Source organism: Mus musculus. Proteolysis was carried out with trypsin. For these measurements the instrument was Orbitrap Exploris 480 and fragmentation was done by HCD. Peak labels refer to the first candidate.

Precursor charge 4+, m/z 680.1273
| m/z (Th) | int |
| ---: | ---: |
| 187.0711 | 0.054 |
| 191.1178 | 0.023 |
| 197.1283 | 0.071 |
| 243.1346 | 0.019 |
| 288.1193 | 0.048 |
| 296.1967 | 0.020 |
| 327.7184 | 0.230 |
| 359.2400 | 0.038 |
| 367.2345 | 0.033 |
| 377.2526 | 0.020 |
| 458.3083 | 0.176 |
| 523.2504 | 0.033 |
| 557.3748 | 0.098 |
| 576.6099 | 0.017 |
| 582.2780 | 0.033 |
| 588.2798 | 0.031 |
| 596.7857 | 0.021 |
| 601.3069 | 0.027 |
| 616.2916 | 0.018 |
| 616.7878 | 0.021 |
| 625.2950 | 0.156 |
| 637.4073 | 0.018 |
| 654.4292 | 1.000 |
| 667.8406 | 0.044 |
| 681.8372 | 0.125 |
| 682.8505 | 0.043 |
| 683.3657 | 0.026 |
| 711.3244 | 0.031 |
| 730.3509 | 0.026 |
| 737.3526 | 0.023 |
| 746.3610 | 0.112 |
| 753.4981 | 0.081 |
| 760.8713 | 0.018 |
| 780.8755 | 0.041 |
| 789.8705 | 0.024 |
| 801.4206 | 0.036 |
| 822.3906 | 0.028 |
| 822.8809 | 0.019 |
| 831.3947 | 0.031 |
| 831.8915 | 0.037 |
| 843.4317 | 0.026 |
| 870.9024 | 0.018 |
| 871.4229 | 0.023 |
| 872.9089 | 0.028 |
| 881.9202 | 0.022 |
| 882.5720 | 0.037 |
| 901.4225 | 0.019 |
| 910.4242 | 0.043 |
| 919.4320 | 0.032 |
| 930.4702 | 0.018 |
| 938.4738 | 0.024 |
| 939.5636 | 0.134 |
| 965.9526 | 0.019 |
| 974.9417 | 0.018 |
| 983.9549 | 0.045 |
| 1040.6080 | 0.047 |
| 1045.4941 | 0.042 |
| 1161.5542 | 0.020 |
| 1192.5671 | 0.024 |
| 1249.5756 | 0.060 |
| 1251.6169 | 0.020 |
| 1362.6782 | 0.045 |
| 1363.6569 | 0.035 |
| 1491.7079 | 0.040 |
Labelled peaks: {"801.42": "y7", "938.47": "y8 +H"}
Match: KEIEELKQELILAEIHNGVEQVR
Confidence in the match: 0.60
Likely co-fragmented peptide: KTFSHELSDFGLESTTGEVPVVAIR/4 at m/z 680.60, with y3 359.24, y4 458.31, y5 557.37, b5 601.31, y6 654.43, b6 730.35, y7 753.50, b7 843.43, b8 930.47, y9 939.56, y10 1040.61, b9 1045.49, b10 1192.57, b13 1491.71